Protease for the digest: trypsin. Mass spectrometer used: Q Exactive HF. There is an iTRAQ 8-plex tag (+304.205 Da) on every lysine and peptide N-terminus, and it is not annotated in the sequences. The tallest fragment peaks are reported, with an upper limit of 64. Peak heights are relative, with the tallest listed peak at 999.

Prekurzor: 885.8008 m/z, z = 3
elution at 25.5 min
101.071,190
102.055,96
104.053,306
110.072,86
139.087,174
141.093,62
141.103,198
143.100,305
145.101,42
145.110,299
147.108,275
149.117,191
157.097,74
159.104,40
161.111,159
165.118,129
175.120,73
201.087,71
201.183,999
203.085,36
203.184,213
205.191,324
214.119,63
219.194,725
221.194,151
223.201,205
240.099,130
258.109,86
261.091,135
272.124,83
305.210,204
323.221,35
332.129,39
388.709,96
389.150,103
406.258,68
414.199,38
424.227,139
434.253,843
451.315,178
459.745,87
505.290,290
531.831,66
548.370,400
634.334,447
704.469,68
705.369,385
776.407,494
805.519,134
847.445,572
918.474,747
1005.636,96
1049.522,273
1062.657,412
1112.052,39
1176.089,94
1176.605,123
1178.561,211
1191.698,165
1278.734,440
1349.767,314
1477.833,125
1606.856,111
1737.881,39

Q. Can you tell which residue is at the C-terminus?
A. Lysine, i.e. K.

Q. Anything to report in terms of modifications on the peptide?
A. None.

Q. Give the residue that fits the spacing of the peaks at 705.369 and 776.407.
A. Gap of 71.038 observed, consistent with residue mass 71.037 for alanine (A).

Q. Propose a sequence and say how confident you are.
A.
  EAEAAAAMEQASEGSLTRPK (99%)

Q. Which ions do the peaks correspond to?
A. 101.071 is Imm-Q, 102.055 is Imm-E, 104.053 is Imm-M, 201.087 is internal AE, 203.085 is internal AM, 214.119 is internal AAA, 240.099 is internal EQ-H2O, 258.109 is internal EQ, 261.091 is internal ME, 272.124 is internal AEA, 305.210 is cleaved tag, 332.129 is internal AME, 389.150 is internal MEQ, 406.258 is a1, 434.253 is b1, 451.315 is y1, 505.290 is b2, 531.831 is y7++, 548.370 is y2, 634.334 is b3, 704.469 is y3, 705.369 is b4, 776.407 is b5, 805.519 is y4, 847.445 is b6, 918.474 is b7, 1005.636 is y6, 1049.522 is b8, 1062.657 is y7, 1178.561 is b9, 1191.698 is y8, 1278.734 is y9, 1349.767 is y10, 1477.833 is y11, 1606.856 is y12

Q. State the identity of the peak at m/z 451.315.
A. The m/z 451.315 peak is y1, meaning the last residue (K), charge 1+.

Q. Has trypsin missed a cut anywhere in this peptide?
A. Zero missed sites.